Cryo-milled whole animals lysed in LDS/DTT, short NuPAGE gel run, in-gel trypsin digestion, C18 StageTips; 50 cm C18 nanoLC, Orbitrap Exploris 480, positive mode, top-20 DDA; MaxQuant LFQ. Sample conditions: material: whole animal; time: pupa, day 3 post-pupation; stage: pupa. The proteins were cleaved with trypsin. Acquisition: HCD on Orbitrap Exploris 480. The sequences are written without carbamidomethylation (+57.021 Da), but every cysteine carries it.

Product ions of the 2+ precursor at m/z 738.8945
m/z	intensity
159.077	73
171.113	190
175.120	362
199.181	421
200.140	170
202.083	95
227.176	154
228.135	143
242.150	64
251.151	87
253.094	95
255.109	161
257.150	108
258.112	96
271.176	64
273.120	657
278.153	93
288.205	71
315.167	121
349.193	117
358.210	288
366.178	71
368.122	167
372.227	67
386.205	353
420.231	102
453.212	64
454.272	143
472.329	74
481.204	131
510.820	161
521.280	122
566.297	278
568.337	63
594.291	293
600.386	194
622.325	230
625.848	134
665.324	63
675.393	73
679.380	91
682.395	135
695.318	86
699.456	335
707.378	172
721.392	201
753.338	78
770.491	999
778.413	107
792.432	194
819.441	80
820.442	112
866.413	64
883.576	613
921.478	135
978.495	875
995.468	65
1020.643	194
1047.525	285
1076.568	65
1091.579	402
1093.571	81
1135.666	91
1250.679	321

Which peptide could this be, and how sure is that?
ASNLLGEAVTTAAMK - 0.99

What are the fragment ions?
b2 159.077, b3-H2O 255.109, int(GEA) 258.112, b3 273.120, y2 278.153, int(SNL) 315.167, y3 349.193, a4 358.210, b4 386.205, y4 420.231, y5 521.280, y6 622.325, y7 721.392, y8 792.432, y9 921.478, y10 978.495, y11 1091.579

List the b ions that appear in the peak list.
b2, b3 and b4.

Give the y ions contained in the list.
y2, y3, y4, y5, y6, y7, y8, y9, y10 and y11.

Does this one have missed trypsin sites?
There are none.

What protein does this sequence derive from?
KETTIN (Bmkettin, Q8T103), residues 2454 to 2468.